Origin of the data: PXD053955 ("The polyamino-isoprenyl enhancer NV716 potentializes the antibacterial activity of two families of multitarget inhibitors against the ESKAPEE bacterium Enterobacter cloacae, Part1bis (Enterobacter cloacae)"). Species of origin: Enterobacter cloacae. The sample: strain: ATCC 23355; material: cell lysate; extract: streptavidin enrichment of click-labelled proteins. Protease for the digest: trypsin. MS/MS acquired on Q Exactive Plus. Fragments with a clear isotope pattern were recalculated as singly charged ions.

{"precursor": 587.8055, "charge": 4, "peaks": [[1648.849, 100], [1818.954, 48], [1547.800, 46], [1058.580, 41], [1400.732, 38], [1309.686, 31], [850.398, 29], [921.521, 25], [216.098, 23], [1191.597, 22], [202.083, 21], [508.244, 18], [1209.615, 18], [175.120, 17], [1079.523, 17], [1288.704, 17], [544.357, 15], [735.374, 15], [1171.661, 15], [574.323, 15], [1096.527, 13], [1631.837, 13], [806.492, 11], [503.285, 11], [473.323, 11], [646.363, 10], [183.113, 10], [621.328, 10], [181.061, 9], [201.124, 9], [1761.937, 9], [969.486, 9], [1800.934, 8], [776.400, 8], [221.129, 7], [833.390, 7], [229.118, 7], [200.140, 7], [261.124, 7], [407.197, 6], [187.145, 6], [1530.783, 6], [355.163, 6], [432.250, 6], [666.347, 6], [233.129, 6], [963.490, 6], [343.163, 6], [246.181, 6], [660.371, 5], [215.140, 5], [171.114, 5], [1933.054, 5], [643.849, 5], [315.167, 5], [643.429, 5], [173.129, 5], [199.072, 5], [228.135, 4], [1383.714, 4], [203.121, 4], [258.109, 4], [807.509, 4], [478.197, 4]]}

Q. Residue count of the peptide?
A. 21 residues long.

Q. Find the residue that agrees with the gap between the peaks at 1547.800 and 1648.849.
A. With a residue mass of 101.048, threonine (T) matches the gap of 101.049.

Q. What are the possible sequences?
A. SQSNLGITFNDLHDYVAGLKR (prob. 0.99)

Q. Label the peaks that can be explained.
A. 171.114 -> int(LG) | 175.120 -> y(1) | 187.145 -> int(IT-CO) | 199.072 -> b(2)-NH3 | 200.140 -> y(3)-NH3 2+ | 201.124 -> int(DL-CO) | 202.083 -> int(SN) | 215.140 -> int(IT) | 216.098 -> b(2) | 228.135 -> int(NL) | 229.118 -> int(DL) | 315.167 -> int(SNL) | 343.163 -> int(NDL) | 473.323 -> y(4) | 478.197 -> int(TFND) | 544.357 -> y(5) | 643.429 -> y(6) | 643.849 -> y(11) 2+ | 806.492 -> y(7) | 921.521 -> y(8) | 1058.580 -> y(9) | 1171.661 -> y(10) | 1383.714 -> y(12)-NH3 | 1400.732 -> y(12) | 1530.783 -> y(13)-NH3 | 1547.800 -> y(13) | 1631.837 -> y(14)-NH3 | 1648.849 -> y(14) | 1761.937 -> y(15) | 1800.934 -> y(16)-H2O | 1818.954 -> y(16)

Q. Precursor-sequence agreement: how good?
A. Theory gives m/z 587.8053; the error is then +0.4 ppm.